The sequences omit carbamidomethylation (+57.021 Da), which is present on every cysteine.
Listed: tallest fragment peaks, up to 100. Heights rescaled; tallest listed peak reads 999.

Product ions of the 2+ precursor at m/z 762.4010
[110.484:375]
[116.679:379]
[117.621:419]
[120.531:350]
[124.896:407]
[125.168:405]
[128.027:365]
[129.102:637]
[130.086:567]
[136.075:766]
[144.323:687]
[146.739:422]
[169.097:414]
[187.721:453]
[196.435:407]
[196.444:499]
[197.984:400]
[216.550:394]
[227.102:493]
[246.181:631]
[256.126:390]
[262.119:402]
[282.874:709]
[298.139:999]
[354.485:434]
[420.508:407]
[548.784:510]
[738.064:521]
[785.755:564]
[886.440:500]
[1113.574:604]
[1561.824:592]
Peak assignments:
246.181 → y2 +VK
886.440 → y8
1113.574 → y10 +NI
169.097 → b2 +AP
298.139 → b3 +E
129.102 → y1-H2O
130.086 → y1-NH3
548.784 → y10-NH3++
Proposed sequence: APEINIEGPELDVK 90%
Mods: none; Elemental formula: C67H110N16O24; Calculated mass: 1522.7879 Da; Precursor error: -0.3 ppm; Explained intensity: 30%; Bonds covered: 5 of 13; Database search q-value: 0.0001; Protein: AHNAK nucleoprotein (AHNAK, A0A671VWS5); Organism: Sparus aurata; Residues whose order the peaks leave open: A1-P2, N5-I6, E7-D12, V13-K14

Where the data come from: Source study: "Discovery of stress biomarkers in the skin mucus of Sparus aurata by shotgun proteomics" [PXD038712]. Material from Sparus aurata was analysed. Sample conditions: material: skin mucus; treatment: hypoxia. Proteins were subjected to digestion with trypsin. The measurements were made on Q Exactive.